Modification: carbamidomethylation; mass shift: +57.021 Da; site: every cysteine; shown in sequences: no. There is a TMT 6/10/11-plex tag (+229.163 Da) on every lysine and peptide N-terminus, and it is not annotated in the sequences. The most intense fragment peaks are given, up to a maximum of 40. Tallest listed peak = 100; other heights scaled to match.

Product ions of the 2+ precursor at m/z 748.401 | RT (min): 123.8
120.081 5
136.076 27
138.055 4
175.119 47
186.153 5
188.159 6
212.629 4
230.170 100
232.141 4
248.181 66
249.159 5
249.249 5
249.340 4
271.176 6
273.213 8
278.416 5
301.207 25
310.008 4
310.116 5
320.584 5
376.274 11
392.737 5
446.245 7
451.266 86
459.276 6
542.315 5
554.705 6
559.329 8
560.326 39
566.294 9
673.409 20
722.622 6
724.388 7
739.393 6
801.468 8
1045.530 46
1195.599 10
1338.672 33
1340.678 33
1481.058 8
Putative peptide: ATGTIQEDYLR, probability 0.99
Modified residues: only the fixed ones; Elemental formula: C62[13C]4H107N16[15N]O22; Calculated mass: 1494.7881 Da; Bonds covered: 8 of 10; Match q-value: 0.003; Precursor neutral mass: 1494.787 Da; Order not fixed by the main ion series: T2-G3, Y9-L10
Marked peaks: 136.08 [imm(Y)]; 175.12 [y1+]; 230.17 [whole tag]; 271.18 [y2-NH3+]; 273.21 [a1+]; 301.21 [b1+]; 451.27 [y3+]; 459.28 [b3+]; 542.32 [b4-H2O+]; 560.33 [b4+]; 566.29 [y4+]; 673.41 [b5+]; 739.39 [parent-H2O++]; 801.47 [b6+]; 1045.53 [b8+]; 1195.60 [y10+]

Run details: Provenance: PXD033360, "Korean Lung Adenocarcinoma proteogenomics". Origin (species): Homo sapiens. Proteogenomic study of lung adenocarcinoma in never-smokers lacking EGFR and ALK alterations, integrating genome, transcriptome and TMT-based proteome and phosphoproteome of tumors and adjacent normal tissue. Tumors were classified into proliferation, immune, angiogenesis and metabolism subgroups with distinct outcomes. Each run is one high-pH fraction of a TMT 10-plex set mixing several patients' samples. Experimental condition: material: lung tissue; clinical group: never-smoker lung adenocarcinoma without EGFR or ALK alteration; extract: tryptic peptides, high-pH reversed-phase fraction, global proteome; fraction: 24. For digestion, trypsin was used. Recorded with HCD fragmentation (instrument: Q Exactive).